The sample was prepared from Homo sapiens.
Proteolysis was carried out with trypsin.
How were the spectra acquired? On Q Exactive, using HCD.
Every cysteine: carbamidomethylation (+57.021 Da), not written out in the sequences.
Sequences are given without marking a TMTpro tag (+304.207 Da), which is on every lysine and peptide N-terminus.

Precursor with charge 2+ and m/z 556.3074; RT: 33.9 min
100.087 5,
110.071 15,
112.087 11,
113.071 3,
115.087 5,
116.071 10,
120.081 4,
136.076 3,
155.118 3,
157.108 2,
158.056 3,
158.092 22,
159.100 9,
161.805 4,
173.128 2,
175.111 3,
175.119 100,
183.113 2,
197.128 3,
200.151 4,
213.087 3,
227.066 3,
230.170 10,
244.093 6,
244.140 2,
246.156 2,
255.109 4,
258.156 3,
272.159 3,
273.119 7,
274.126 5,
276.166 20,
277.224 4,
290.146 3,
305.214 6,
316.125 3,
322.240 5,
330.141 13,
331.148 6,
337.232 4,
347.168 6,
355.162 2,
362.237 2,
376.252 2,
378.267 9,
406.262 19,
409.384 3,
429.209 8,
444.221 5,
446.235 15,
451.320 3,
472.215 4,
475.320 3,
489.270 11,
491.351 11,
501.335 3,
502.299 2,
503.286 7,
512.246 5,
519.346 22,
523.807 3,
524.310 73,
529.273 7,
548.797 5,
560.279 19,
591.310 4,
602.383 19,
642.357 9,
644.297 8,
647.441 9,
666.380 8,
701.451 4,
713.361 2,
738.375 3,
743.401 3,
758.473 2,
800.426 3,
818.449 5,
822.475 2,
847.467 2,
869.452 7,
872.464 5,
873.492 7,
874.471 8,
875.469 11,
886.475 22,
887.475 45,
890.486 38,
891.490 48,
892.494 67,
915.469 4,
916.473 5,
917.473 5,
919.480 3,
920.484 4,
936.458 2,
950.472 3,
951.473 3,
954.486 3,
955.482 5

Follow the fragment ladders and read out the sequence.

The precursor at m/z 556.3074, charge 2+, has a neutral mass of 1110.600 Da.

y series, read from the C-terminus, starting from water plus a proton (19.018):
y1 175.119: +156.101 = R
y2 290.146: +115.027 = D
y3 347.168: +57.022 = G
y4 446.235: +99.067 = V
Interval from the last y ion to the full peptide (MH+): 665.37 = an unread stretch

The b series goes from the N-terminus, and its starting value is a proton (1.007):
b1 406.262: +405.255 = T with the terminal +304.21
b2 519.346: +113.084 = L/I
b3 666.380: +147.034 = M(+15.99)
b? 822.475: +156.095 = tentatively R, or G + V, order unknown
MH+ - H2O - last b ion: 271.12 = tentatively D + R, order unknown

TLM[+15.9949]VGDR matches; calculated mass 1110.603 Da. The masses do not tell L from I, so that choice is not read from the ladders.

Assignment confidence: 99%
Marked peaks: y_1 = 175.12; precursor-CH4SO++ = 524.31; y_1-NH3 = 158.09; b_2 = 519.35; b_3-CH4SO = 602.38; b_1 = 406.26; y_4 = 446.24; y_3-NH3 = 330.14; a_2 = 491.35; Imm-R-NH3 = 112.09; a_1 = 378.27; y_6-CH4SO = 642.36; b_3 = 666.38; y_4-NH3 = 429.21; y_2-NH3 = 273.12; y_5-CH4SO = 529.27; y_3 = 347.17; tag ion = 305.21; b_4-CH4SO = 701.45; b_2-H2O = 501.34; y_2 = 290.15; b_6-H2O = 919.48; b_5 = 822.48; y_1-H2O = 157.11; b_5-CH4SO = 758.47